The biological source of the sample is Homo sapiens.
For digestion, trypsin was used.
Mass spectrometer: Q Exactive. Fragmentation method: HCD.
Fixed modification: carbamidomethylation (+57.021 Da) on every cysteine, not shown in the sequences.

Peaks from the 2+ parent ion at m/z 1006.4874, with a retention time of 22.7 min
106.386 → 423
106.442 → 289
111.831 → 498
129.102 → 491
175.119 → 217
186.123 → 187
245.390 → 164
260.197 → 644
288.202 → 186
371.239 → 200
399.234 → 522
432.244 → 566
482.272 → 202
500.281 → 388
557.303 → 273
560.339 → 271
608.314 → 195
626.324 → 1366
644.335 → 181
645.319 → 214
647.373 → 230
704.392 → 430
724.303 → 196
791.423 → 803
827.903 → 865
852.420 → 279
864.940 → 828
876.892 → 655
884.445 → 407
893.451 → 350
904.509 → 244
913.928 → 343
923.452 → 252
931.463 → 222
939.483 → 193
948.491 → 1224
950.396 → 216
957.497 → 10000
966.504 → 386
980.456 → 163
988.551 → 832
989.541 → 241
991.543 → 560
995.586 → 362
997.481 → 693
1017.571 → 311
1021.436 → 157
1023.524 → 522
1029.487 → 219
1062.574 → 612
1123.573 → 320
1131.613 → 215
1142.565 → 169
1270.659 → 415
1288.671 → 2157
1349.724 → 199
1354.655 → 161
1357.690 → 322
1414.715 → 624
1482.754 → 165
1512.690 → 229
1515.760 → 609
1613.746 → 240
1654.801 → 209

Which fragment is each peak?
260.20 -> y2 +LK, 432.24 -> y4 +GD, 560.34 -> y5 +K, 647.37 -> y6 +S, 704.39 -> y7 +G, 791.42 -> y8 +S, 904.51 -> y9 +I, 991.54 -> y10 +S, 1062.57 -> y11 +A, 1288.67 -> y13 +PE, 1512.69 -> y15 +GS[+79.9663], 1613.75 -> y16 +T, 913.93 -> y19²⁺ +GGV, 186.12 -> b2 +GK, 399.23 -> b5 +GGV, 500.28 -> b6 +T, 557.30 -> b7 +G, 724.30 -> b8 +S[+79.9663], 950.40 -> b10 +PE, 1021.44 -> b11 +A, 876.89 -> b19²⁺, 129.10 -> y1-H2O, 1270.66 -> y13-H2O, 1357.69 -> y14-H3PO4, 1414.72 -> y15-H3PO4, 1515.76 -> y16-H3PO4, 864.94 -> y19-H3PO4²⁺, 482.27 -> b6-H2O, 626.32 -> b8-H3PO4, 852.42 -> b10-H3PO4, 923.45 -> b11-H3PO4, 1123.57 -> b13-H3PO4, 1354.66 -> b16-H3PO4, 1482.75 -> b17-H3PO4, 1654.80 -> b19-H3PO4, 827.90 -> b19-H3PO4²⁺, 884.45 -> b20-H3PO4²⁺, 371.24 -> a5, 957.50 -> parent-H3PO4²⁺, 997.48 -> parent-H2O²⁺

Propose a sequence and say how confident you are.
GKGGVTGS[+79.9663]PEASISGSKGDLK, probability 0.99

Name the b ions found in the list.
b2, b5, b6, b7, b8, b10, b11 and b19.

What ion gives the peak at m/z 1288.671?
m/z 1288.671 is labelled y13, which refers to the last 13 residues (PEASISGSKGDLK), charge 1+.